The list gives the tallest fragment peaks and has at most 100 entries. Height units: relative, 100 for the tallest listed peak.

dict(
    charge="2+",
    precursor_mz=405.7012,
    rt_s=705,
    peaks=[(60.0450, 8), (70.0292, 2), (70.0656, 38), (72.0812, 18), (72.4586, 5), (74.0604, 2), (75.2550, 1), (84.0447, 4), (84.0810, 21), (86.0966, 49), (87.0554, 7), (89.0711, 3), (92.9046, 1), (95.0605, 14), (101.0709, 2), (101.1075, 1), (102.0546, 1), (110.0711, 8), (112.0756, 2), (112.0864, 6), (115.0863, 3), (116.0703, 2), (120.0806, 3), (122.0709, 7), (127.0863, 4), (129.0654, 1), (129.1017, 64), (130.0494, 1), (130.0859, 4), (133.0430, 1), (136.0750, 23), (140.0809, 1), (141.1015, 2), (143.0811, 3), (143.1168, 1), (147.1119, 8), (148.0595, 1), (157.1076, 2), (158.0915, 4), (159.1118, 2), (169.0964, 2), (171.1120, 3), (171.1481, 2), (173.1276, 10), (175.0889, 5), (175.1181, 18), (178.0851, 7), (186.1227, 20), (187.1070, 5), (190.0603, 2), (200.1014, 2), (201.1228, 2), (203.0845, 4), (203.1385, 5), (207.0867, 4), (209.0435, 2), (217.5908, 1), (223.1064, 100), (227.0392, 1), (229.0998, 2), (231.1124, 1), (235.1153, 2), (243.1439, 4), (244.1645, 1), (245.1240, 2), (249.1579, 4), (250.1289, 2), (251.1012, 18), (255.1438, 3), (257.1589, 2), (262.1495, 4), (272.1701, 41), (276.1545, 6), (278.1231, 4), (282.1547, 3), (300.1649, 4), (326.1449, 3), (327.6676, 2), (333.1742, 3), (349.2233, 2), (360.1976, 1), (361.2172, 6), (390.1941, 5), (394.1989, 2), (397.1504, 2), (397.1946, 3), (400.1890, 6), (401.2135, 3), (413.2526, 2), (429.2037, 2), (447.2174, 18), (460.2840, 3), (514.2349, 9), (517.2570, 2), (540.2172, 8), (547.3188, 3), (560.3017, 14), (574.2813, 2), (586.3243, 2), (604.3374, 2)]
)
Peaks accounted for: {"y1": 148.06, "y2": 276.15, "y3": 333.17, "y4": 390.19, "y5": 447.22, "y6": 560.30, "b2": 251.10, "y1-H2O": 130.05, "y5-H2O": 429.20, "a1": 60.05, "a2": 223.11, "int GGK": 243.14, "int GGGK": 300.16, "imm(E-H2O)": 84.04, "imm(K-NH3)": 84.08, "imm(L/I)": 86.10, "imm(K)": 101.11, "imm(E)": 102.05, "imm(Y)": 136.08}
Sequence: SYLGGGKE (firm)
Molecular formula: C35H55N9O13 | Mass error: -5.0 ppm | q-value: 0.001 | Source protein: Uncharacterized protein (NITMOv2_3299, A0A0K2GGD5) | Position in protein: 209-216 | Taxon: Nitrospira moscoviensis | Precursor neutral mass: 809.388 Da | Order taken from the database: S1-Y2

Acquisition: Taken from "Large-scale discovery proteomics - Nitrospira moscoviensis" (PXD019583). The sample was obtained from Nitrospira moscoviensis. Peptides were produced with trypsin as the protease. Instrument = Q Exactive.